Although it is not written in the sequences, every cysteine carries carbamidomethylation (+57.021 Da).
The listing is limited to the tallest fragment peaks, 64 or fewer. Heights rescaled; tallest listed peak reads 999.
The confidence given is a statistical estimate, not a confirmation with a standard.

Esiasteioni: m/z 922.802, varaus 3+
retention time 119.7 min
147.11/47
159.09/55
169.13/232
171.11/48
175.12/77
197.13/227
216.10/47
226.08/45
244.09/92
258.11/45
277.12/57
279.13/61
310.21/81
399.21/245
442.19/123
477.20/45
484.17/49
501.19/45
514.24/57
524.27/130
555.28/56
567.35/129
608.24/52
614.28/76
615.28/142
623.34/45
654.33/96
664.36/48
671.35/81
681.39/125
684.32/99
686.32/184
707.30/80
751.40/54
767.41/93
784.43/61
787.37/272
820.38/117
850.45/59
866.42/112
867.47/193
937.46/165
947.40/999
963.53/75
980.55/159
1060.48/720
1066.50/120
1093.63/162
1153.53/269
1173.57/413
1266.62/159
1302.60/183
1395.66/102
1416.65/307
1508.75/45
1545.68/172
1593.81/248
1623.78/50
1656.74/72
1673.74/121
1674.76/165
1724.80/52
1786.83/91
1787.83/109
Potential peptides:
#1 PVLTGVNWLIQENELICTATDSHR, high, 99%
Mods: only the fixed ones
Backbone bonds with an ion: 19 of 23
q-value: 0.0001
Protein's organism: Staphylococcus aureus
Measured neutral mass: 2765.384 Da
Marked peaks: 159.09 imm W, 169.13 a2, 175.12 y1, 197.13 b2, 216.10 internal EN-CO, 226.08 internal EN-H2O, 244.09 internal EN, 258.11 internal QE, 310.21 b3, 399.21 y3, 501.19 internal QENE, 514.24 y4, 567.35 b6, 615.28 y5, 681.39 b7, 686.32 y6, 787.37 y7, 850.45 b8-NH3, 867.47 b8, 947.40 y8, 963.53 b9-NH3, 980.55 b9, 1060.48 y9, 1093.63 b10, 1173.57 y10, 1302.60 y11, 1416.65 y12, 1545.68 y13, 1593.81 b14, 1673.74 y14, 1674.76 y14 13C, 1786.83 y15, 1787.83 y15 13C

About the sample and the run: The sample was prepared from Staphylococcus aureus. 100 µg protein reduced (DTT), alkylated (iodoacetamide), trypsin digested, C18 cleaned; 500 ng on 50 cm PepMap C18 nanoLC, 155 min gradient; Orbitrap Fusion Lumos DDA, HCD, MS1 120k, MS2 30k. Peptides were produced with trypsin as the protease. The instrument was Orbitrap Fusion Lumos.